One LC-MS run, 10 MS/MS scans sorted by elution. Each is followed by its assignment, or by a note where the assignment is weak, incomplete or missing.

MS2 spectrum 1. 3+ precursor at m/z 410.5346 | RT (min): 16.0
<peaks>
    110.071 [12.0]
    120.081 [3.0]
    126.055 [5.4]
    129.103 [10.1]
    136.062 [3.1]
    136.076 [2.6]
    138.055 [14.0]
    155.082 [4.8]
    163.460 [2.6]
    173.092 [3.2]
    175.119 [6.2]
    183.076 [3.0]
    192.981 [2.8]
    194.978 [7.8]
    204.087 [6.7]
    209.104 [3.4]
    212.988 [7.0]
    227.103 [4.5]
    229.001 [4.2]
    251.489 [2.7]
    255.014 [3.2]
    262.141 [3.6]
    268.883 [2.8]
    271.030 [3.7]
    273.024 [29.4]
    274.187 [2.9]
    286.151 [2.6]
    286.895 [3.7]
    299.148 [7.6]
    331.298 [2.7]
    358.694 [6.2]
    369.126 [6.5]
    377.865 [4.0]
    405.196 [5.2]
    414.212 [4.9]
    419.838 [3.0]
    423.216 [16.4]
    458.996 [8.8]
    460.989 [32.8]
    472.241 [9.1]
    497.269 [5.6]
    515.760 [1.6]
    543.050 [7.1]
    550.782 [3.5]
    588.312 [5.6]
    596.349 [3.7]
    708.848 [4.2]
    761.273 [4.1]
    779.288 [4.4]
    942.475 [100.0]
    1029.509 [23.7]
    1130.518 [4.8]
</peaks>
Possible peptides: {"EASPENAARER": "98%"}
Calculated mass: 1228.5796 Da; Residues whose order the peaks leave open: N6-E10
Explained peaks: 175.119 = y_1; 358.694 = y_6^2; 423.216 = y_7^2; 942.475 = y_8; 1029.509 = y_9; 550.782 = y_10^2; 286.151 = y_2-H2O; 414.212 = y_7-H2O^2; 183.076 = b_2-H2O; 173.092 = a_2

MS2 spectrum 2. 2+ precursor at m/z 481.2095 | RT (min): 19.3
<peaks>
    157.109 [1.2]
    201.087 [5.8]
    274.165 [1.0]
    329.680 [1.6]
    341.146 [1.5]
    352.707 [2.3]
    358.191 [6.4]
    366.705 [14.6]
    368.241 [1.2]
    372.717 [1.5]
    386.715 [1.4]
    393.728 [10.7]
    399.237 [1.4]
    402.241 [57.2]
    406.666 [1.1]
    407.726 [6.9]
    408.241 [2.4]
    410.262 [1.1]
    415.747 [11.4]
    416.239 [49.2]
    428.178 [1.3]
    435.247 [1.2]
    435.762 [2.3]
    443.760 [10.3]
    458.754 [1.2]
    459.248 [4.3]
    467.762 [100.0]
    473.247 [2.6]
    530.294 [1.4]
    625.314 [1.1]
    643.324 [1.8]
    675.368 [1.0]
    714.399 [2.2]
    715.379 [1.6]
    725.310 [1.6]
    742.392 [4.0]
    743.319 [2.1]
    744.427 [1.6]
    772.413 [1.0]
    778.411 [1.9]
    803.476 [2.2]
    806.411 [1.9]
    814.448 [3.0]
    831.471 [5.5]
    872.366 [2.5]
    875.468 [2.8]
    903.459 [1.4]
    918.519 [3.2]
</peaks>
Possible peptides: {"VPNESSEEA": "45%"}
Explained peaks: 743.319 = b_7; 872.366 = b_8; 201.087 = y_2-H2O; 725.310 = b_7-H2O

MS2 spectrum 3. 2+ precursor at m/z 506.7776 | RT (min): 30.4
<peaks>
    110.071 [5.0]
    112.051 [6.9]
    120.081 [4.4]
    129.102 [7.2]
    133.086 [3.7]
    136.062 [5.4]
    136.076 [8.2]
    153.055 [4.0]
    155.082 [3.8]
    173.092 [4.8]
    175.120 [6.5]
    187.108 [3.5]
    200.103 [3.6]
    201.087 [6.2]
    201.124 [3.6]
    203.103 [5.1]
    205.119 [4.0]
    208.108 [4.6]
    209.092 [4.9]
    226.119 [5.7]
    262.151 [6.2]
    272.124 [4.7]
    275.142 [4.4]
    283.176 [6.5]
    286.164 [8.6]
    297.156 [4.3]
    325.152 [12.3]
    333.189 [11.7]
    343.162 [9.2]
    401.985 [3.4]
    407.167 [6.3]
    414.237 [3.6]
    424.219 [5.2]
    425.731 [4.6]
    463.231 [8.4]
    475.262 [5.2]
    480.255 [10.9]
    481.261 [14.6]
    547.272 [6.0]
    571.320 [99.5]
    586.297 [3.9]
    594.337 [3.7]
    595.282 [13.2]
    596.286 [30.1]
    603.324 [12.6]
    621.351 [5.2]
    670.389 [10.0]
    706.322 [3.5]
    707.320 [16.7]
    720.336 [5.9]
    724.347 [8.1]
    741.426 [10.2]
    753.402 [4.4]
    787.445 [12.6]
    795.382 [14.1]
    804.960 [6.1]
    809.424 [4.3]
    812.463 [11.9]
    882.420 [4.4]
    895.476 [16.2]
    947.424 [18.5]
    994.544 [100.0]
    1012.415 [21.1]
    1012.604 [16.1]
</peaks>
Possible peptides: {"EAAAVPTTPR": "90%"}
Calculated mass: 1011.5349 Da; Residues whose order the peaks leave open: E1-A2, P6-P9
Explained peaks: 175.120 = y_1; 571.320 = y_5; 286.164 = y_5^2; 670.389 = y_6; 741.426 = y_7; 812.463 = y_8; 201.087 = b_2; 272.124 = b_3; 343.162 = b_4; 325.152 = b_4-H2O; 424.219 = b_5-H2O; 173.092 = a_2

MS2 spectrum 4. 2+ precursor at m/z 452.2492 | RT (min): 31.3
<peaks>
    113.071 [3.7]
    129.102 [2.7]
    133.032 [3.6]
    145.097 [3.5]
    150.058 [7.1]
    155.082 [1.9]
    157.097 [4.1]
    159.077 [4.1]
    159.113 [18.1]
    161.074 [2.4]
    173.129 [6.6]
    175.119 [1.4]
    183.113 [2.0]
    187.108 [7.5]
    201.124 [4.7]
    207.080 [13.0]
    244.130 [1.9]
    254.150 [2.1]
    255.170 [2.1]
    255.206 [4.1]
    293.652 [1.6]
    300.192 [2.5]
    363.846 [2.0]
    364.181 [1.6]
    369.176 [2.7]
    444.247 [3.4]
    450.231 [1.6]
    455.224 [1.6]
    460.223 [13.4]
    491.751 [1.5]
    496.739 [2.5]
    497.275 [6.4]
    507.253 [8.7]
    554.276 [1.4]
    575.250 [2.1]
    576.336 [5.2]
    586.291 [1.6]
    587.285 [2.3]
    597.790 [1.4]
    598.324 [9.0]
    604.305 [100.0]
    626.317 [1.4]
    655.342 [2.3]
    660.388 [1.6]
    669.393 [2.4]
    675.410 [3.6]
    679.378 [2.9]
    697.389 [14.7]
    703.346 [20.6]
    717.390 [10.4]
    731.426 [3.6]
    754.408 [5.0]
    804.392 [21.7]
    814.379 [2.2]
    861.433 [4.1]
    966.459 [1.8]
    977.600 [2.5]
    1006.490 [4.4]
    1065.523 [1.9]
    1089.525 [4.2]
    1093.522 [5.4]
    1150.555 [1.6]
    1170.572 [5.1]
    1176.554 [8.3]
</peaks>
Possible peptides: {"SVIPGSTSR": "95%"}
Calculated mass: 902.4821 Da; Residues whose order the peaks leave open: S1-V2, S6-S8
Explained peaks: 175.119 = y_1; 450.231 = y_4; 507.253 = y_5; 604.305 = y_6; 717.390 = y_7; 187.108 = b_2; 300.192 = b_3; 586.291 = y_6-H2O; 587.285 = y_6-NH3; 293.652 = y_6-H2O^2; 159.113 = a_2
Another precursor seems to contribute: VTKDPGVGM, 2+, precursor 452.24. Ions: 150.058 = y_1; 201.124 = b_2; 207.080 = y_2; 444.247 = b_4; 460.223 = y_5; 575.250 = y_6; 598.324 = b_6; 697.389 = b_7; 703.346 = y_7; 754.408 = b_8; 804.392 = y_8

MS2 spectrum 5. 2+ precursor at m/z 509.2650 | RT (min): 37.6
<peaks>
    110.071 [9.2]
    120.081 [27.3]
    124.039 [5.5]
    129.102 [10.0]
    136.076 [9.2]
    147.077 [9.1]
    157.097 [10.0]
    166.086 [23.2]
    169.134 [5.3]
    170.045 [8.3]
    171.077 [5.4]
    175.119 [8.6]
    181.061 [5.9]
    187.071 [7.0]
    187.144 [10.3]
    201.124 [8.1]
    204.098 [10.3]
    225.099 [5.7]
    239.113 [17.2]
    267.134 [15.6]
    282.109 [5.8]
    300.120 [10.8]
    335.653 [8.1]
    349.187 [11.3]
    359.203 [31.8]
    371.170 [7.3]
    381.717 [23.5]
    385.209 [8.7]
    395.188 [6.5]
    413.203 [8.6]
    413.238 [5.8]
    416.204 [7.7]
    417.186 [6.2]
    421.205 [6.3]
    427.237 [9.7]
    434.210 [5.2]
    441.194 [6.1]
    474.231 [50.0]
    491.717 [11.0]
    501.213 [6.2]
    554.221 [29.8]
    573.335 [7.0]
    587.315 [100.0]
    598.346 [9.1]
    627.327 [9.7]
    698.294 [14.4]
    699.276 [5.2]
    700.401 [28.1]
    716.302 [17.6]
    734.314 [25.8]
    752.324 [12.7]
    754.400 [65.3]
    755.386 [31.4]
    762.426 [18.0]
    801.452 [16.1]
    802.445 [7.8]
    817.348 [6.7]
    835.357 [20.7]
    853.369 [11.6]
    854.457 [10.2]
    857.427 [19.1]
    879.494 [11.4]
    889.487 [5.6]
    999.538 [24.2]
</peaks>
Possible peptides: {"ESTIIDSPR": "99%"}
Calculated mass: 1016.5138 Da; Residues whose order the peaks leave open: E1-S2, S7-P8
Explained peaks: 175.119 = y_1; 359.203 = y_3; 474.231 = y_4; 587.315 = y_5; 700.401 = y_6; 801.452 = y_7; 300.120 = b_3-H2O; 413.203 = b_4-H2O

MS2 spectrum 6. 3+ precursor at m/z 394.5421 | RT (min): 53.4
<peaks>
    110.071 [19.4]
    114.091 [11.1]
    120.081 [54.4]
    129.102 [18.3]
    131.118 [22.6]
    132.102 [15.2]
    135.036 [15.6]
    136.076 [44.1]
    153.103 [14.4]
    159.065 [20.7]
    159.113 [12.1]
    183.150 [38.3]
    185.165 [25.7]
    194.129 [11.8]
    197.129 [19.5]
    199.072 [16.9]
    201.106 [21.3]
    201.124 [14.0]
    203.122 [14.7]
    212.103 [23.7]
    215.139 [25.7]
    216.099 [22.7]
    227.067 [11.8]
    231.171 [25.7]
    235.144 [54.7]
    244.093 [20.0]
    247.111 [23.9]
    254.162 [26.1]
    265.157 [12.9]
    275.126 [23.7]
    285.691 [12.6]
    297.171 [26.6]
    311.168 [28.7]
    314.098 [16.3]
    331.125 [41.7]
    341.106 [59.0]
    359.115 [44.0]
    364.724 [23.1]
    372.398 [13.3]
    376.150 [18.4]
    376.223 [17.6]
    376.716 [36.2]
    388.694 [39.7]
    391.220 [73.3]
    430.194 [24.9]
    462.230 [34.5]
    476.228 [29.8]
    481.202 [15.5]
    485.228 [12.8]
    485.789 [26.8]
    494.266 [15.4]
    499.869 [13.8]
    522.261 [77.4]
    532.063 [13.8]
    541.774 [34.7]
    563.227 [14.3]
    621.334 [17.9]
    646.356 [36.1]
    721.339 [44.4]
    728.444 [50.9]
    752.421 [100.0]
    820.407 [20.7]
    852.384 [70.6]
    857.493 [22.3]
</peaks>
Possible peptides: {"VSQDPRHMVL": "95%"}
Calculated mass: 1180.6023 Da; Residues whose order the peaks leave open: S2-D4, P5-H7
Explained peaks: 132.102 = y_1; 231.171 = y_2; 752.421 = y_6; 376.716 = y_6^2; 541.774 = y_9^2; 430.194 = b_4; 820.407 = b_7; 476.228 = b_8^2; 114.091 = y_1-H2O; 159.113 = a_2; 110.071 = immonium H

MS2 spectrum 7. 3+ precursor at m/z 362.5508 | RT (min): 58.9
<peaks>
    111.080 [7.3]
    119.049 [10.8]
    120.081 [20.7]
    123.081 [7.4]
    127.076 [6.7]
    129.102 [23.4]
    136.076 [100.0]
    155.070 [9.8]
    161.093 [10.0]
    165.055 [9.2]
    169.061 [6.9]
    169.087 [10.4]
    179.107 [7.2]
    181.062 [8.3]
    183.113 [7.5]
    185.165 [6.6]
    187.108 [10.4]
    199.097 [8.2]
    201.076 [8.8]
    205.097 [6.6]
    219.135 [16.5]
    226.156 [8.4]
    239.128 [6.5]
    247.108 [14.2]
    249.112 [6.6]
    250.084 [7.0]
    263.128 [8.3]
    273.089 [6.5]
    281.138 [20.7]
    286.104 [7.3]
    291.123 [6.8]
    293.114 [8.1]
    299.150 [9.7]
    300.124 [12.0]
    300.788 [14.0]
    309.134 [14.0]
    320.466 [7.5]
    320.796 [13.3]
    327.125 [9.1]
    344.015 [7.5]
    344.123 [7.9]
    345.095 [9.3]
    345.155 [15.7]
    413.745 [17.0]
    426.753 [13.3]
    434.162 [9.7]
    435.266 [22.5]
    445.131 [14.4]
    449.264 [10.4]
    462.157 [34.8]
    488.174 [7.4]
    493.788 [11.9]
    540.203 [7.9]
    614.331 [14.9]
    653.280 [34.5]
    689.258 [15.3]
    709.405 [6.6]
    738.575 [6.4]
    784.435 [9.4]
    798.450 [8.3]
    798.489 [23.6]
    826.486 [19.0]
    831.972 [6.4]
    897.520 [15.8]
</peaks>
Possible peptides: unassigned

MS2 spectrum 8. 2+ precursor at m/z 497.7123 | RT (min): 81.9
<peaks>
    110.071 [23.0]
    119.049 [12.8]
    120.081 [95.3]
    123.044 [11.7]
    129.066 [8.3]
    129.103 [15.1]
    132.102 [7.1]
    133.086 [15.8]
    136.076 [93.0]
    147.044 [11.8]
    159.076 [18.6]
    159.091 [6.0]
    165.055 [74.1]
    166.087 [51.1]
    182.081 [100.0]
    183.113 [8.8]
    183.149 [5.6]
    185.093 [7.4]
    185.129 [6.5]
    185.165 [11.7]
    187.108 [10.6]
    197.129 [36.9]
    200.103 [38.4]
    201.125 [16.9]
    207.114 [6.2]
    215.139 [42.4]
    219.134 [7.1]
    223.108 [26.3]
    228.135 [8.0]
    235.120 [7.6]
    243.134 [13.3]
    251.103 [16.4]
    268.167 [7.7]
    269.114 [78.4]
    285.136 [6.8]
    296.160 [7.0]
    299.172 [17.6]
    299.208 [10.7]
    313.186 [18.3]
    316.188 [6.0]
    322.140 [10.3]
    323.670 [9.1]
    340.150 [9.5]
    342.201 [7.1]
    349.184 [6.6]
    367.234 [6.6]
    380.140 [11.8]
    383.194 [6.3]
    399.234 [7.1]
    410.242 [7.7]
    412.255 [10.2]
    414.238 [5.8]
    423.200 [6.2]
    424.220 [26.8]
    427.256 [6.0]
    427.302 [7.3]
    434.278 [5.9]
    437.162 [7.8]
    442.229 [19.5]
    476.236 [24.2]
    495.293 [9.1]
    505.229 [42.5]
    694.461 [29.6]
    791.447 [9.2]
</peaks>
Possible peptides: not identified

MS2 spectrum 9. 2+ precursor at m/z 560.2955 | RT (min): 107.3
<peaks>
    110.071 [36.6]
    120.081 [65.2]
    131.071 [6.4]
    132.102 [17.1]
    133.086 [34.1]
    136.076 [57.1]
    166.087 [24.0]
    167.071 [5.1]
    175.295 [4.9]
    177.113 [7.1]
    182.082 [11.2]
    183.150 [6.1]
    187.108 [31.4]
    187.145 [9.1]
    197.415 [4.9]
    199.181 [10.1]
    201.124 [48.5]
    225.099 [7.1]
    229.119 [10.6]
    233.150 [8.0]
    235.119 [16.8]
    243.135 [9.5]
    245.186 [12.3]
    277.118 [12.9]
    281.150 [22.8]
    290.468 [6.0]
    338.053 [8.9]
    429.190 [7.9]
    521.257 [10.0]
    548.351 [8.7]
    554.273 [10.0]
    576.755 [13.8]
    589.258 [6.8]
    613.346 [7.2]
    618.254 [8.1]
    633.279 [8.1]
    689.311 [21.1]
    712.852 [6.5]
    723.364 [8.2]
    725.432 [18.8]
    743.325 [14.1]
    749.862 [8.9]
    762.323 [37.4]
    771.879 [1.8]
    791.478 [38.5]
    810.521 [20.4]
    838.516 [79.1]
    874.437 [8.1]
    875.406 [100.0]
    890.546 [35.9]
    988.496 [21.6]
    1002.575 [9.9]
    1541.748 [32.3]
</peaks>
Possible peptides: {"YHQGFELLL": "90%"}
Calculated mass: 1118.5760 Da; Residues whose order the peaks leave open: Y1-Q3, G4-F5
Explained peaks: 132.102 = y_1; 245.186 = y_2; 429.190 = b_3; 633.279 = b_5; 762.323 = b_6; 875.406 = b_7; 988.496 = b_8; 110.071 = immonium H; 120.081 = immonium F; 136.076 = immonium Y

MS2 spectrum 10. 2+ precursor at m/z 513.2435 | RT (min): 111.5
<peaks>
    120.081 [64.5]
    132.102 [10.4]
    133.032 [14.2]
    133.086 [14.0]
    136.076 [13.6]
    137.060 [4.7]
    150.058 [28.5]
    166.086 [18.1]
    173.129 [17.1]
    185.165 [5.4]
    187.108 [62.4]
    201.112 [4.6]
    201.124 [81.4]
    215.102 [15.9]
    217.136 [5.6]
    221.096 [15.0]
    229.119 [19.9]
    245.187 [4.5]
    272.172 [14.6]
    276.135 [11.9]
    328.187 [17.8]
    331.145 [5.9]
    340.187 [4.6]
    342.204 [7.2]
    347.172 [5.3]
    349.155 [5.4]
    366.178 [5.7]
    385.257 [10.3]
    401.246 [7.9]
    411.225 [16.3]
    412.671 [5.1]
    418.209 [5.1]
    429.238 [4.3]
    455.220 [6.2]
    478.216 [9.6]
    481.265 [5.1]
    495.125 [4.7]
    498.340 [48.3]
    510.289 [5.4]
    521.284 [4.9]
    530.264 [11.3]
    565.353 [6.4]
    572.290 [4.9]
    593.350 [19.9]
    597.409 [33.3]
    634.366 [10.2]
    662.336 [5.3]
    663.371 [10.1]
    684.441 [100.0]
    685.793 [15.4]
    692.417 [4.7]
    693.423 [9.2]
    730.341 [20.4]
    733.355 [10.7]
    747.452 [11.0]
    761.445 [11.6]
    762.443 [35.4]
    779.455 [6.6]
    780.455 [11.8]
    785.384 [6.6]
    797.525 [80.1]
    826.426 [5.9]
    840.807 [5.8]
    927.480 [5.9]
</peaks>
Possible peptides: {"DVIMAFQAM": "95%"}
Calculated mass: 1024.4722 Da; Residues whose order the peaks leave open: D1-V2, M4-A5
Explained peaks: 150.058 = y_1; 221.096 = y_2; 349.155 = y_3; 215.102 = b_2; 328.187 = b_3; 530.264 = b_5; 331.145 = y_3-H2O; 187.108 = a_2; 347.172 = internal-AFQ; 418.209 = internal-AFQA; 120.081 = immonium F
Another precursor seems to contribute: DILSVIIPR, 2+, precursor 513.32. Ions: 229.119 = b_2; 272.172 = y_2; 342.204 = b_3; 385.257 = y_3; 429.238 = b_4; 498.340 = y_4; 597.409 = y_5; 684.441 = y_6; 797.525 = y_7

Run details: Organism of origin: Homo sapiens. Experimental condition: material: primary tumor tissue (colon); clinical group: colorectal adenocarcinoma; extract: HLA class I peptides (W6/32 immunoprecipitation). A protease was not used on the sample before the peptides were measured. Instrument | Orbitrap Ascend.